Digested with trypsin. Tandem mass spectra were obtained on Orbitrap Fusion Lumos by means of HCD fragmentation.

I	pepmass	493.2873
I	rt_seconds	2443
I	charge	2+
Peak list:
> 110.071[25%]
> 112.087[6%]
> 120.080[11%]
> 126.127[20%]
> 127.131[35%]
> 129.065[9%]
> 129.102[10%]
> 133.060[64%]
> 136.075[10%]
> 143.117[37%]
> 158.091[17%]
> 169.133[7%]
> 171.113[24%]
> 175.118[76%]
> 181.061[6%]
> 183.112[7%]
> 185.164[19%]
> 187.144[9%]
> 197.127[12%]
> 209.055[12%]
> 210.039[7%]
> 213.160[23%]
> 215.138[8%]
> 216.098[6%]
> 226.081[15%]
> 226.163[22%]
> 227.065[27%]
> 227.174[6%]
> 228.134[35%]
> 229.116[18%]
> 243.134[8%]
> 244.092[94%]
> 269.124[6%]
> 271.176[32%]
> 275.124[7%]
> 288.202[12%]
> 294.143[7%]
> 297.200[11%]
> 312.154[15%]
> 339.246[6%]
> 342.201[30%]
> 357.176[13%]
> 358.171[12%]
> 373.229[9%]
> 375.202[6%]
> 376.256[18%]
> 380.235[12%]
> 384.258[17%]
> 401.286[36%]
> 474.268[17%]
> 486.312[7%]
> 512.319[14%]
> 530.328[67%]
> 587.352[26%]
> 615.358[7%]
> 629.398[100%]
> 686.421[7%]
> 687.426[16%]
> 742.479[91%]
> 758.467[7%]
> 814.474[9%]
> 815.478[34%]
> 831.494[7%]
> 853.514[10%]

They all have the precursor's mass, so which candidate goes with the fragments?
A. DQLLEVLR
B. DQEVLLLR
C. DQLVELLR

C
b and y ion matches: 6 for A, 5 for B and 8 for C.

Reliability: confident, 99%
Fragment annotation: 112.09 imm. R-NH3, 158.09 y1-NH3, 175.12 y1, 185.16 internal-LV-CO, 213.16 internal-LV, 215.14 internal-EL-CO, 216.10 a2, 226.08 b2-H2O, 227.07 b2-NH3, 227.17 internal-LL, 229.12 internal-VE, 243.13 internal-EL, 244.09 b2, 271.18 y2-NH3, 288.20 y2, 342.20 internal-LVE, 357.18 b3, 384.26 y3-NH3, 401.29 y3, 512.32 y4-H2O, 530.33 y4, 629.40 y5, 742.48 y6, 853.51 y7-NH3